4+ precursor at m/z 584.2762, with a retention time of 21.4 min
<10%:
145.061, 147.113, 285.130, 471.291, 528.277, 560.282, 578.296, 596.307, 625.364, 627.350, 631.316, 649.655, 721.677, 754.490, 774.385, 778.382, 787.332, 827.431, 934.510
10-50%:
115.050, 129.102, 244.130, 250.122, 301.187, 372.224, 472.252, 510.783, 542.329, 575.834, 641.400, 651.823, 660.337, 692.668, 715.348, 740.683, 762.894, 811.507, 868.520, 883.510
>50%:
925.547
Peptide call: GGGSEDRQPMQDAASLKQLDCK, very likely, 90%
PTMs: none | Molecular formula: C93H156N30O36S2 | Calculated mass: 2333.0740 Da | Mass error: +0.7 ppm | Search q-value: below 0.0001 | From protein: Uncharacterized protein (Amuc_1129, B2UR70) | Stretches of unproven order: D6-Q8, P9-M10, D12-A14, S15-D20
Ion assignments: 115.050 is b2, 129.102 is y1-H2O, 147.113 is y1, 250.122 is y2, 596.307 is y11++, 649.655 is y17+++, 651.823 is y12-NH3++, 660.337 is y12++, 692.668 is y18+++, 721.677 is y19+++, 740.683 is y20+++, 774.385 is y14++, 787.332 is b8, 934.510 is y8
Looks chimeric with: SGVGGGLVAVAPGK, charge 2, m/z 584.84; its peaks: 145.061 is b2, 244.130 is b3, 301.187 is y3, 372.224 is y4, 471.291 is y5, 528.277 is b7, 542.329 is y6, 627.350 is b8, 641.400 is y7, 811.507 is y9, 868.520 is y10, 925.547 is y11

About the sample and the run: The biological source of the sample is Akkermansia muciniphila ATCC BAA-835. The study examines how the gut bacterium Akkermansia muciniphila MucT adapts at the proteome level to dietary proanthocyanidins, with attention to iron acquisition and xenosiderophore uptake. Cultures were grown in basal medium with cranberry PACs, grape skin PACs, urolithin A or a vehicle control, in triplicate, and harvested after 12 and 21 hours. Experimental condition: strain: MucT (ATCC BAA-835); material: cells; medium: basal medium; treatment: vehicle control; time: 12 h. Proteolysis was carried out with trypsin. Precursors were fragmented using HCD; instrument: Orbitrap Exploris 480.